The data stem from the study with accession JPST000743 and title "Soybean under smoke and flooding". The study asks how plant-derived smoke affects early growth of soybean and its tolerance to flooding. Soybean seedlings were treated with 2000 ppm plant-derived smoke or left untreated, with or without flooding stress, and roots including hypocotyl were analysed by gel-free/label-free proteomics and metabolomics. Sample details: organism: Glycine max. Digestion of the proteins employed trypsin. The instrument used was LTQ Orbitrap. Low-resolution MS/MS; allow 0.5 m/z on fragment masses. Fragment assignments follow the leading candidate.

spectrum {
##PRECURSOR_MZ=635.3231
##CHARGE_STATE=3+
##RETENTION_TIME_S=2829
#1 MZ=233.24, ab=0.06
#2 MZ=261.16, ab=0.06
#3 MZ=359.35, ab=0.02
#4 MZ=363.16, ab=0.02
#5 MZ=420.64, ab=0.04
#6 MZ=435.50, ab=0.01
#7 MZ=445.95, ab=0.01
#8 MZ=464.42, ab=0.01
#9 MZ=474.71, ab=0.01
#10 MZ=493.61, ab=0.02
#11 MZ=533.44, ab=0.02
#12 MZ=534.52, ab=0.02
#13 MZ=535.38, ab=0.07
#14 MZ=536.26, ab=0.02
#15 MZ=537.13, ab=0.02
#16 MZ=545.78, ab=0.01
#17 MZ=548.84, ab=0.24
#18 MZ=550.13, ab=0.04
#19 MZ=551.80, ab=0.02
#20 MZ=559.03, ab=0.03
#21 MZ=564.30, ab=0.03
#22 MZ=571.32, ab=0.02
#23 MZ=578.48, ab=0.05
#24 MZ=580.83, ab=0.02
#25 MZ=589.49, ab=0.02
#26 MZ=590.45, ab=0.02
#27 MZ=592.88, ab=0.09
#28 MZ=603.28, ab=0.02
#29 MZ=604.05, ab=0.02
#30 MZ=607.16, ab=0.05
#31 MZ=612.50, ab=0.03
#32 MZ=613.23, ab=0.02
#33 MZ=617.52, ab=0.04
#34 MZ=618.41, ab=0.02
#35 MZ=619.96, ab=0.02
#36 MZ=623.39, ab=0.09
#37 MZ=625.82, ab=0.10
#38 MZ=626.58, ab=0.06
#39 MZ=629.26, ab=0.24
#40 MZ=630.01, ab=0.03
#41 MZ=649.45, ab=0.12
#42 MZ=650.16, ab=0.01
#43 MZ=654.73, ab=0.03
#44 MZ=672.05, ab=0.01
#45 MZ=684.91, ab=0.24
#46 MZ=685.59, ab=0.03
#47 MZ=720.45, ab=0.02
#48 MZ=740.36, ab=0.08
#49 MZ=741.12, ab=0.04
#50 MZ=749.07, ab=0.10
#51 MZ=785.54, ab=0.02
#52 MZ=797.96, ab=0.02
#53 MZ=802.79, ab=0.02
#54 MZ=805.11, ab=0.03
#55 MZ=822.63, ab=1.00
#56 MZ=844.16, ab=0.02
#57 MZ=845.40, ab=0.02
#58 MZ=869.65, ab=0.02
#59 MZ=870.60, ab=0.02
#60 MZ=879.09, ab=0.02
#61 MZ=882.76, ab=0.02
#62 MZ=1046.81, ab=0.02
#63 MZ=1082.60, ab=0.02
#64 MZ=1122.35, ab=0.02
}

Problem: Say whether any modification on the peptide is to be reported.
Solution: No.

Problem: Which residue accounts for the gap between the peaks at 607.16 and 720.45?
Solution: The separation is 113.29, consistent with leucine or isoleucine (L/I) at residue mass 113.08.

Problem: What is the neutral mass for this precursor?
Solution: It is 1902.947 Da, since (m/z − 1.00728) × 3 gives that value.

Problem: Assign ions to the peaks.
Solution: 420.64 -> y8++ | 535.38 -> y10++ | 592.88 -> y11++ | 649.45 -> y12++ | 684.91 -> y13++ | 749.07 -> y14++ | 822.63 -> y15++ | 548.84 -> y15+++ | 261.16 -> b2 | 607.16 -> b5 | 720.45 -> b6 | 233.24 -> a2 | 740.36 -> y14-NH3++ or y14-H2O++ | 629.26 -> prec-H2O+++

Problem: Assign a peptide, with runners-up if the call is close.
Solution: FIFQAIDDNDHGGTIIK
Chance of being right: 99%

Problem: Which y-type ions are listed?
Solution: y8, y10, y11, y12, y13, y14 and y15.